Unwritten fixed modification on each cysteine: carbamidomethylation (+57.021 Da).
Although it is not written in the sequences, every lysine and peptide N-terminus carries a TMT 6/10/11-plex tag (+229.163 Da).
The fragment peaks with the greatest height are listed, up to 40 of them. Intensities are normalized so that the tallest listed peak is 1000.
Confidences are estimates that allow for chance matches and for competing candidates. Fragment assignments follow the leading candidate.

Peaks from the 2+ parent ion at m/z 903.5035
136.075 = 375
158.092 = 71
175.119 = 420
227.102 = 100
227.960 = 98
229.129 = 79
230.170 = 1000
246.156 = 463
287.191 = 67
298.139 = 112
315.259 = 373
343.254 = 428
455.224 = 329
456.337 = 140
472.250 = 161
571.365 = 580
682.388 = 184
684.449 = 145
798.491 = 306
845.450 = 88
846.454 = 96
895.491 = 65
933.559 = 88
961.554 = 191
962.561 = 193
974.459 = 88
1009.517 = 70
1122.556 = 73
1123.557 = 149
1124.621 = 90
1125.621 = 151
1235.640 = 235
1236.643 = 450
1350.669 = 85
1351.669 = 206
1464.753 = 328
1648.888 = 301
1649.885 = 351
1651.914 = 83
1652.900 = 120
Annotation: 175.119 -> y1; 246.156 -> y2; 472.250 -> y4; 682.388 -> y6; 845.450 -> y7; 1122.556 -> y9; 1235.640 -> y10; 1350.669 -> y11; 343.254 -> b1; 456.337 -> b2; 571.365 -> b3; 684.449 -> b4; 798.491 -> b5; 961.554 -> b6; 1124.621 -> b7; 158.092 -> y1-NH3; 229.129 -> y2-NH3; 455.224 -> y4-NH3; 315.259 -> a1; 933.559 -> a6; 227.102 -> int PE; 298.139 -> int PEA; 136.075 -> imm(Y); 230.170 -> tag ion; 846.454 -> y7 M+1; 962.561 -> b6 M+1
Potential peptides:
  IIDINYYPLPEAR, 0.99
Modified residues: only the fixed ones; Calculated mass: 1804.9926 Da; Error: -0.1 ppm; Intensity explained: 72%; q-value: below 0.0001; Neutral mass: 1804.992 Da; Order taken from the database: P8-L9, P10-E11

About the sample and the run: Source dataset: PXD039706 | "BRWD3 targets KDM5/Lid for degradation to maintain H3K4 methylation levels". The sample analysed here came from Drosophila melanogaster. Enzyme: trypsin. MS/MS on Orbitrap Fusion, fragmentation by HCD.